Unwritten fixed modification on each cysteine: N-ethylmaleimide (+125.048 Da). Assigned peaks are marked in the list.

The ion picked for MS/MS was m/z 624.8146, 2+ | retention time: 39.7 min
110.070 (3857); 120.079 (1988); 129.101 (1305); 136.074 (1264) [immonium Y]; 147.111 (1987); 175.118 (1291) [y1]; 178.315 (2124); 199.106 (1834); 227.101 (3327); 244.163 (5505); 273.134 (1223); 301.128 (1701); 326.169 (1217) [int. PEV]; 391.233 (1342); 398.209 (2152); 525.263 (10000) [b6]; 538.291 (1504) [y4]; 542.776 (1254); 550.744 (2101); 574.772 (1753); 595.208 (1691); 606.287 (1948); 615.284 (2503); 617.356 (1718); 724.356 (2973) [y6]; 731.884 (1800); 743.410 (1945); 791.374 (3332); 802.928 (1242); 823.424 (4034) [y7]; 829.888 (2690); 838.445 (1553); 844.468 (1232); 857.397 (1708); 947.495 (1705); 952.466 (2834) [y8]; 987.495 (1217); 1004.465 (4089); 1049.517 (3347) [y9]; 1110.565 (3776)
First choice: GAAPEVADTVYR (0.99)
Molecular formula: C54H85N15O19 | Calculated monoisotopic mass: 1247.6146 Da | Intensity explained: 30% | Bonds covered: 6 of 11 | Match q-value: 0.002 | Specificity: one end was not made by the enzyme | Order not fixed by the main ion series: G1-A3, A7-D8, T9-Y11

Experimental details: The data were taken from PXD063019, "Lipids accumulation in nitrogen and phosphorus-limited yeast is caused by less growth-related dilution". Species in the dataset: Yarrowia lipolytica and Rhodotorula toruloides. Conditions of this sample: strain: IFO0880; material: cells; method: label-free data-dependent acquisition, Orbitrap Fusion Lumos. Digestion protease: trypsin. Fragmentation used: HCD.